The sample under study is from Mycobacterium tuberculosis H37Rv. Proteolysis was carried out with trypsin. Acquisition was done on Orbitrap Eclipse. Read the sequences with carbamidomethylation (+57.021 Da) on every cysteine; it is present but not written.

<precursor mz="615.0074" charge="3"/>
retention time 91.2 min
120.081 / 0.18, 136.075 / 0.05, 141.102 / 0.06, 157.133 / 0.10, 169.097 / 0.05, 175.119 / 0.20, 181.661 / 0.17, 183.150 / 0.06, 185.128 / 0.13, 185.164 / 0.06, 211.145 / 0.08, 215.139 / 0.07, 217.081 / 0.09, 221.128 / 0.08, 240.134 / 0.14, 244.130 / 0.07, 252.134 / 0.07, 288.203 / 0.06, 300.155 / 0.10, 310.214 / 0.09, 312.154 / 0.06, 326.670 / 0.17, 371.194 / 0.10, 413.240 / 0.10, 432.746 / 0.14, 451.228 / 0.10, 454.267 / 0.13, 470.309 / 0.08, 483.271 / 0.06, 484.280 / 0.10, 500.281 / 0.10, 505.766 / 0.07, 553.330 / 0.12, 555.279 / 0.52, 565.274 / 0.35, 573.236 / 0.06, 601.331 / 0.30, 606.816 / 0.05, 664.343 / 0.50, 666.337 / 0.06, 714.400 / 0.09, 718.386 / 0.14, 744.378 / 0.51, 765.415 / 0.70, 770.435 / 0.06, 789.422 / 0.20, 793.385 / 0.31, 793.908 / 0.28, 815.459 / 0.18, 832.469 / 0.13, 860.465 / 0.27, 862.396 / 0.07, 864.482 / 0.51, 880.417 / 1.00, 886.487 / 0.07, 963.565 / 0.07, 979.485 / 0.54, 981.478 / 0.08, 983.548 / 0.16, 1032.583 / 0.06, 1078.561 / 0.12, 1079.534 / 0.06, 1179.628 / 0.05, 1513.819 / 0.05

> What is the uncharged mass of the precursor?
Subtract 1.00728 from the m/z and multiply the result by 3: 1842.000 Da.

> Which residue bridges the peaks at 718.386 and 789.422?
Delta = 71.036; match: alanine (A) (residue mass 71.037).

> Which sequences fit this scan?
RVEVSFAAPATLPESLR, almost certain, 99%

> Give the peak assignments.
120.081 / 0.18 [b_2-NH3++], 136.075 / 0.05 [n/a], 141.102 / 0.06 [n/a], 157.133 / 0.10 [n/a], 169.097 / 0.05 [n/a], 175.119 / 0.20 [y_1], 181.661 / 0.17 [n/a], 183.150 / 0.06 [n/a], 185.128 / 0.13 [n/a], 185.164 / 0.06 [n/a], 211.145 / 0.08 [n/a], 215.139 / 0.07 [n/a], 217.081 / 0.09 [n/a], 221.128 / 0.08 [n/a], 240.134 / 0.14 [n/a], 244.130 / 0.07 [y_4-NH3++], 252.134 / 0.07 [n/a], 288.203 / 0.06 [y_2], 300.155 / 0.10 [n/a], 310.214 / 0.09 [n/a], 312.154 / 0.06 [n/a], 326.670 / 0.17 [n/a], 371.194 / 0.10 [n/a], 413.240 / 0.10 [n/a], 432.746 / 0.14 [n/a], 451.228 / 0.10 [n/a], 454.267 / 0.13 [n/a], 470.309 / 0.08 [n/a], 483.271 / 0.06 [y_9-H2O++], 484.280 / 0.10 [b_4], 500.281 / 0.10 [n/a], 505.766 / 0.07 [b_10-H2O++], 553.330 / 0.12 [n/a], 555.279 / 0.52 [n/a], 565.274 / 0.35 [n/a], 573.236 / 0.06 [n/a], 601.331 / 0.30 [y_5], 606.816 / 0.05 [n/a], 664.343 / 0.50 [n/a], 666.337 / 0.06 [n/a], 714.400 / 0.09 [n/a], 718.386 / 0.14 [b_6], 744.378 / 0.51 [n/a], 765.415 / 0.70 [n/a], 770.435 / 0.06 [n/a], 789.422 / 0.20 [b_7], 793.385 / 0.31 [n/a], 793.908 / 0.28 [n/a], 815.459 / 0.18 [y_7], 832.469 / 0.13 [a_8], 860.465 / 0.27 [b_8], 862.396 / 0.07 [n/a], 864.482 / 0.51 [n/a], 880.417 / 1.00 [n/a], 886.487 / 0.07 [y_8], 963.565 / 0.07 [n/a], 979.485 / 0.54 [n/a], 981.478 / 0.08 [n/a], 983.548 / 0.16 [y_9], 1032.583 / 0.06 [n/a], 1078.561 / 0.12 [n/a], 1079.534 / 0.06 [n/a], 1179.628 / 0.05 [n/a], 1513.819 / 0.05 [n/a]
Likely interfering peptide: KDPDVPLVVSEVNFER (3+, m/z 614.99): 451.23 -> y_3, 555.28 -> b_5, 565.27 -> y_4, 664.34 -> y_5, 765.42 -> b_7, 793.39 -> y_6, 864.48 -> b_8, 880.42 -> y_7, 979.49 -> y_8, 1179.63 -> b_11